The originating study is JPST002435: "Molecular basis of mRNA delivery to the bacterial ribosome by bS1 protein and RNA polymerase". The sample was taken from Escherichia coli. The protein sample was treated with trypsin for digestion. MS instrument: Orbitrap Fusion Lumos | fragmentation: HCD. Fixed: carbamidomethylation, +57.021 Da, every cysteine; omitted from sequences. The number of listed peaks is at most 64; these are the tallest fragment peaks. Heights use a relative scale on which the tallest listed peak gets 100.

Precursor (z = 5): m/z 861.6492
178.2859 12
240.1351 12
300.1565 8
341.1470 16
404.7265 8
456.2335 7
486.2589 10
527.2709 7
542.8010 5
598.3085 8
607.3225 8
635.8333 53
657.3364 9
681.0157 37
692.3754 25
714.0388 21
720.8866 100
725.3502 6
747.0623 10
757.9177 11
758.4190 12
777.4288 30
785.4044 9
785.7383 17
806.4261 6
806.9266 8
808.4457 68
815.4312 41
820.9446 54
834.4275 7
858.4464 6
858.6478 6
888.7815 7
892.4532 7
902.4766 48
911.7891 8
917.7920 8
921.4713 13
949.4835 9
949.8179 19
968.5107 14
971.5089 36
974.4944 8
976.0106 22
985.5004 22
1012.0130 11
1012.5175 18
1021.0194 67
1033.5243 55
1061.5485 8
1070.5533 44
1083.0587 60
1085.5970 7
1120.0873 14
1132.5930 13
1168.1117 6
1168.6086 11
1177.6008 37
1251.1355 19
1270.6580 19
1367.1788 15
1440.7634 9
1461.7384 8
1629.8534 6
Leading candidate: EKPTFLVANKTDGLDPDQAVVDFYSLGLGEIYPIAASHGR 0.99
Modified residues: none; Elemental formula: C195H299N49O61; Monoisotopic mass: 4303.1801 Da; Error: +6.9 ppm; Cleavages seen: 21 of 39; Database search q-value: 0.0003; Protein's organism: Escherichia coli; Stretches of unproven order: E1-L14, P16-D17, P33-I34, S37-R40
Fragment matches:
178.2859 12 n/a
240.1351 12 b2-H2O
300.1565 8 int. LGE
341.1470 16 int. PDQ
404.7265 8 y8++
456.2335 7 y4
486.2589 10 y9++
527.2709 7 y5
542.8010 5 y10++
598.3085 8 y6
607.3225 8 y11++
635.8333 53 y12++
657.3364 9 b18+++
681.0157 37 b19+++
692.3754 25 y13++
714.0388 21 b20+++
720.8866 100 y14++
725.3502 6 n/a
747.0623 10 b21+++
757.9177 11 b14++
758.4190 12 b14++ M+1
777.4288 30 y15++
785.4044 9 b22+++
785.7383 17 b22+++ M+1
806.4261 6 b15-H2O++
806.9266 8 b15-H2O++ M+1
808.4457 68 y8
815.4312 41 b15++
820.9446 54 y16++
834.4275 7 b23+++
858.4464 6 n/a
858.6478 6 n/a
888.7815 7 b24+++
892.4532 7 y25+++
902.4766 48 y17++
911.7891 8 n/a
917.7920 8 b25+++
921.4713 13 b17++
949.4835 9 n/a
949.8179 19 n/a
968.5107 14 n/a
971.5089 36 y9
974.4944 8 b27+++
976.0106 22 y18++
985.5004 22 b18++
1012.0130 11 b19-H2O++
1012.5175 18 b19-H2O++ M+1
1021.0194 67 b19++
1033.5243 55 y19++
1061.5485 8 b20-H2O++
1070.5533 44 b20++
1083.0587 60 y20++
1085.5970 7 n/a
1120.0873 14 b21++
1132.5930 13 y21++
1168.1117 6 y22++
1168.6086 11 y22++ M+1
1177.6008 37 b22++
1251.1355 19 b23++
1270.6580 19 y12
1367.1788 15 b25-H2O++
1440.7634 9 y14
1461.7384 8 n/a
1629.8534 6 b15